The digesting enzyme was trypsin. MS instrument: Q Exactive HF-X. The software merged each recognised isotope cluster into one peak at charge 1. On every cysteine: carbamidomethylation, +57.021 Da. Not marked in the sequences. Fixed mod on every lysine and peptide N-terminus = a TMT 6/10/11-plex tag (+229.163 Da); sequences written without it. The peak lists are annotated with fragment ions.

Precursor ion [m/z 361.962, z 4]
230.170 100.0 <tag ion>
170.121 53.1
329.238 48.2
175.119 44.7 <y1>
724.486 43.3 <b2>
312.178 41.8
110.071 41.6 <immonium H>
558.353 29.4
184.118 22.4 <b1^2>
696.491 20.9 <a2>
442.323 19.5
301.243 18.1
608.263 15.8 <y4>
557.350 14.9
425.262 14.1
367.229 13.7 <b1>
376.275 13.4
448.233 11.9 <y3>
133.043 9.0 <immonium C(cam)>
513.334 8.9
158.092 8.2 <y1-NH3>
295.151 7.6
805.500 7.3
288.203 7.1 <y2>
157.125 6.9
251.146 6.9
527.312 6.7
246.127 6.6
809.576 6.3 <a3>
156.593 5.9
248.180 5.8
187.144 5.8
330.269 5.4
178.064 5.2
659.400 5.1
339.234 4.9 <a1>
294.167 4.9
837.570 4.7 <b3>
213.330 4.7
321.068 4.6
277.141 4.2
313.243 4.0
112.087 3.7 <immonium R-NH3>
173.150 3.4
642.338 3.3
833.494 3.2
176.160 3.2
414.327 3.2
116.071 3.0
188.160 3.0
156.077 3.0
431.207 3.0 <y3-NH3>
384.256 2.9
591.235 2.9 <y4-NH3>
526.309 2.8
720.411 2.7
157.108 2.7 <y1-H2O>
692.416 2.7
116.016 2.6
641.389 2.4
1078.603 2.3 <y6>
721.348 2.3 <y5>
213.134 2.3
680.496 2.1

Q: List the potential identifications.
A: HKLCCLR (prob. 0.99)

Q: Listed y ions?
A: y1, y2, y3, y4, y5 and y6.

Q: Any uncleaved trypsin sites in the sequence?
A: 1 left uncut: after K2.